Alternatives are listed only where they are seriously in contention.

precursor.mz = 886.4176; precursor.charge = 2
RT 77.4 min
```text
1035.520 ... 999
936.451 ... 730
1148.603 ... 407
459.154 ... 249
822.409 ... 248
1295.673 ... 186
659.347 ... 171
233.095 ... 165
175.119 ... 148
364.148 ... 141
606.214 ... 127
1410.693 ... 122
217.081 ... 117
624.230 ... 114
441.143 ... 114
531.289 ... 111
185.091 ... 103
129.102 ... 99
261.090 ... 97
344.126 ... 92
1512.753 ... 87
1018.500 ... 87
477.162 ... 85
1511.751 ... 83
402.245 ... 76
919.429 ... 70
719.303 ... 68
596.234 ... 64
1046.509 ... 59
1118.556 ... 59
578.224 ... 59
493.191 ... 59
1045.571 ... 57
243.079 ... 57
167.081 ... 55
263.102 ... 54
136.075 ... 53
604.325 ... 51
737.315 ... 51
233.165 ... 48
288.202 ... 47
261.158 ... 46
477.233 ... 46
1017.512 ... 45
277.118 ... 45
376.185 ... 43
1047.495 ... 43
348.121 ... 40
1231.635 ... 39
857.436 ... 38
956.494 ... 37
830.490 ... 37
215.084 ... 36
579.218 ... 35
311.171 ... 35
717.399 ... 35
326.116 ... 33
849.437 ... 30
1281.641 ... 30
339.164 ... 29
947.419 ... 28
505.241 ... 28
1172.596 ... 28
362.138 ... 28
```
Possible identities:
1. EMTDFIVNYQENIR (confidence 0.99)
PTMs: none
Precursor error: -2.3 ppm
Observed mass: 1770.821 Da
Ion assignments: [(175.119, "y1 +R"), (288.202, "y2 +I"), (402.245, "y3 +N"), (531.289, "y4 +E"), (659.347, "y5 +Q"), (822.409, "y6 +Y"), (936.451, "y7 +N"), (1035.520, "y8 +V"), (1148.603, "y9 +I"), (1295.673, "y10 +F"), (1410.693, "y11 +D"), (1511.751, "y12 +T"), (261.090, "b2 +EM"), (362.138, "b3 +T"), (477.162, "b4 +D"), (624.230, "b5 +F"), (737.315, "b6 +I"), (919.429, "y7-NH3"), (1017.512, "y8-H2O"), (1018.500, "y8-NH3"), (243.079, "b2-H2O"), (344.126, "b3-H2O"), (459.154, "b4-H2O"), (719.303, "b6-H2O"), (233.095, "a2"), (596.234, "a5"), (217.081, "int. TD"), (233.165, "int. FI-CO"), (261.158, "int. FI"), (263.102, "int. DF"), (348.121, "int. MTD"), (364.148, "int. TDF"), (376.185, "int. DFI"), (477.233, "int. TDFI"), (505.241, "int. VNYQ"), (136.075, "imm Y"), (1512.753, "y12 M+1")]

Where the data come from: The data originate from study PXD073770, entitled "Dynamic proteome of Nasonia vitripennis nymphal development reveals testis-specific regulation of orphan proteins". The biological material was derived from Nasonia vitripennis. Digestion was done with trypsin. Instrument used: Q Exactive HF.